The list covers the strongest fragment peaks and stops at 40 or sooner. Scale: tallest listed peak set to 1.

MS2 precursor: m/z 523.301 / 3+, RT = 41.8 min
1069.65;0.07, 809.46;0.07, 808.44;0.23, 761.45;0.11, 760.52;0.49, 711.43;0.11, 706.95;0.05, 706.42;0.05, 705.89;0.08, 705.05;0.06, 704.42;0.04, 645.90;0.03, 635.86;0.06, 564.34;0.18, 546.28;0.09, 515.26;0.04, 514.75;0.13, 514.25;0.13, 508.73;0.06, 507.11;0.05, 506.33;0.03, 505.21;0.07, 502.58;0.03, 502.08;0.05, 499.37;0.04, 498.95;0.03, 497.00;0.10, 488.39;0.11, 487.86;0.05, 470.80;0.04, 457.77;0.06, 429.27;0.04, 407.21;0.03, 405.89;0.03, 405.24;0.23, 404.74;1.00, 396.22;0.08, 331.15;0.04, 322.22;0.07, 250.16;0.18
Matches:
1. (+304.21)-GTTPVPPDARPR [fairly high]
Modifications: a TMTpro tag on the N-terminus | Molecular formula: C62[13C]7H115N19[15N]2O20 | Calculated mass: 1566.8803 Da | Backbone bonds with an ion: 4 of 11 | Stretches of unproven order: G1-T3, P4-V5, P7-D8, A9-R12
Peaks accounted for: 499.37 = y4+ | 250.16 = y4++ | 711.43 = y6+ | 808.44 = y7+ | 404.74 = y7++ | 564.34 = b3+ | 760.52 = b5+ | 429.27 = b6++ | 1069.65 = b8+ | 546.28 = b3-H2O+ | 396.22 = y7-NH3++ or y7-H2O++ | 761.45 = b5+ isotope | 809.46 = y7+ isotope

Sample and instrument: Species sampled: Streptomyces formicae. Cleaved with trypsin. The fragmentation method was CID, and the measurements were made on Orbitrap Eclipse. Fragment tolerance: 0.5 m/z.